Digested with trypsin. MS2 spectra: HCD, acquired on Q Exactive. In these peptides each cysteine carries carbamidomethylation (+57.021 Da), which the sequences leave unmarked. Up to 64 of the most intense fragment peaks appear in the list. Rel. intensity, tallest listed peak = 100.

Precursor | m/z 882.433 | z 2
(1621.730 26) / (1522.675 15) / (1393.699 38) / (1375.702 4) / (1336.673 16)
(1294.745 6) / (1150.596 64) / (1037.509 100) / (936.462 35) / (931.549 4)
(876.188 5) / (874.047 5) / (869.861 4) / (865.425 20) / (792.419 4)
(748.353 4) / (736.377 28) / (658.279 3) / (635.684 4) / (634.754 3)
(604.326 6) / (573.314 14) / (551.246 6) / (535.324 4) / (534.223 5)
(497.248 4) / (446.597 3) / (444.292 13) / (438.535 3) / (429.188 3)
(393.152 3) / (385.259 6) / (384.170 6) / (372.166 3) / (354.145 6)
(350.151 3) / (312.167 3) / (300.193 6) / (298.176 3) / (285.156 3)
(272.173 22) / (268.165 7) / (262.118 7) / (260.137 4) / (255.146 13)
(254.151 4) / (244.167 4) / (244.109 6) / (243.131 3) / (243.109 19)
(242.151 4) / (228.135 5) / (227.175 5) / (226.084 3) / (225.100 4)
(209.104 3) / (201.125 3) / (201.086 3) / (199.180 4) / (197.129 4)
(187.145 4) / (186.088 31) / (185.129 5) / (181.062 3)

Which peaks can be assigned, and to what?
| m/z | ion |
|---|---|
| 1037.509 | y9 |
| 1150.596 | y10 |
| 1393.699 | y12 |
| 936.462 | y8 |
| 186.088 | b2 |
| 736.377 | y6 |
| 272.173 | y2 |
| 865.425 | y7 |
| 243.109 | b3 |
| 1336.673 | y11 |
| 573.314 | y5 |
| 255.146 | y2-NH3 |
| 244.109 | int. GW |
| 385.259 | y3 |
| 354.145 | b4-NH3 |
| 225.100 | b3-H2O |
| 372.166 | int. QGW |
| 429.188 | int. GQGW |
| 201.086 | int. AE |
| 226.084 | b3-NH3 |

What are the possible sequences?
GQGQGWITAEYGMLPR (confident, 99%)

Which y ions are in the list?
y2, y3, y5, y6, y7, y8, y9, y10, y11 and y12.

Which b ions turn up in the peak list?
b2 and b3.

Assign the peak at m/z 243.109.
m/z 243.109: b3, the first 3 residues (GQG), charge 1+.